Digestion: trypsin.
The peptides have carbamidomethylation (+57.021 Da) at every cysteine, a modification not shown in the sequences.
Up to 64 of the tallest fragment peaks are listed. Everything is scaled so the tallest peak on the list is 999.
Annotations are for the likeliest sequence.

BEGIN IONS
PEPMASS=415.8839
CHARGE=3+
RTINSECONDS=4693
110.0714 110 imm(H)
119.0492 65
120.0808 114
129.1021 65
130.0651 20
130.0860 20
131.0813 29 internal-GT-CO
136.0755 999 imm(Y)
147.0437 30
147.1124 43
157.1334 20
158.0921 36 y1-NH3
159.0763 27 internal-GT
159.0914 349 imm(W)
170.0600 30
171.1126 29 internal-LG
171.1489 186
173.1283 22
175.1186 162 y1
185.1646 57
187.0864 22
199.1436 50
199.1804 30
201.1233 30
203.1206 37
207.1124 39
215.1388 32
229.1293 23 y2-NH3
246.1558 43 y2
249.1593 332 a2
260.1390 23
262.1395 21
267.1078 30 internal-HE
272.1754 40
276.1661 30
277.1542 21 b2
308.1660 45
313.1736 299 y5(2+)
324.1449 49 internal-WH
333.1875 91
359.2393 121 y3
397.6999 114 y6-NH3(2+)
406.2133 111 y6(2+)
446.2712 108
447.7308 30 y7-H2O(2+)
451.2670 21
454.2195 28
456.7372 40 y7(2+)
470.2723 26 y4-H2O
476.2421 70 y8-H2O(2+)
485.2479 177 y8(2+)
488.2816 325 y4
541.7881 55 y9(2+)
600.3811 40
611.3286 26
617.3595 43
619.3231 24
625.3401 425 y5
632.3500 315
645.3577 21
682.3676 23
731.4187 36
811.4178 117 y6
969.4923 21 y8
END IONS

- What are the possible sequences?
  YLGTWHEIAR (confidence 0.99)

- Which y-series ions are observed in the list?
  y1, y2, y3, y4, y5, y6, y7, y8 and y9.

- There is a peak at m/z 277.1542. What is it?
  m/z 277.1542 is identified as b2, representing the first 2 residues (YL), charge 1+.

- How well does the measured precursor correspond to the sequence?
  The error is -0.3 ppm, given a calculated m/z of 415.8840.

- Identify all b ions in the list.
  b2.